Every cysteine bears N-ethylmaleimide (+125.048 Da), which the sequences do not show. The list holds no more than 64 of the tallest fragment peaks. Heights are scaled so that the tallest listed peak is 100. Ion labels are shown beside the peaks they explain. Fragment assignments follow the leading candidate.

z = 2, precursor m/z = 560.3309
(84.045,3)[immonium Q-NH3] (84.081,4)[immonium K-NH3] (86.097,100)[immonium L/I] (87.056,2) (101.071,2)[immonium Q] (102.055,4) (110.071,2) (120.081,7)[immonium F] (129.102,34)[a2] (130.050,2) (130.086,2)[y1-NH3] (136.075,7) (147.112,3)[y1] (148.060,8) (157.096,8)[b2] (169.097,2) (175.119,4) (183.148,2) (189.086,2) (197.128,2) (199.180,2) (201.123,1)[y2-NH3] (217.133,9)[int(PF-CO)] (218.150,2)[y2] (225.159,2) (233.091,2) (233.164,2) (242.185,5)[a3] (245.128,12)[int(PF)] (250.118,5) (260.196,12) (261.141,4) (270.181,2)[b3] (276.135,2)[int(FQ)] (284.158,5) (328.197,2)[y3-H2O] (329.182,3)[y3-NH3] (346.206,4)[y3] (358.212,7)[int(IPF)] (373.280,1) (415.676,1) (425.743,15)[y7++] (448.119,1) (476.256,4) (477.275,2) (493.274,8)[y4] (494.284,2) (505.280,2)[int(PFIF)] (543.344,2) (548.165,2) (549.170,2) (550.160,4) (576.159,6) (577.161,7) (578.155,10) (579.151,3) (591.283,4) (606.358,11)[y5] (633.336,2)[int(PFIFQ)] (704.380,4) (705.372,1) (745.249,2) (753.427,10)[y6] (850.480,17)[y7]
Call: GVIPFIFQAK
Est. probability: 99%
PTMs: none; Calculated mass: 1118.6488 Da; Precursor error: -1.4 ppm; Bond coverage: 8 of 9; Observed mass: 1118.647 Da

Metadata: The sample comes from Rattus norvegicus. Sample conditions: material: cardiac mitochondria; treatment: ex vivo ischemia-reperfusion; medium: hyperglycemic Krebs-Henseleit buffer. Cleavage enzyme: trypsin. The experiment used Q Exactive HF as its mass spectrometer.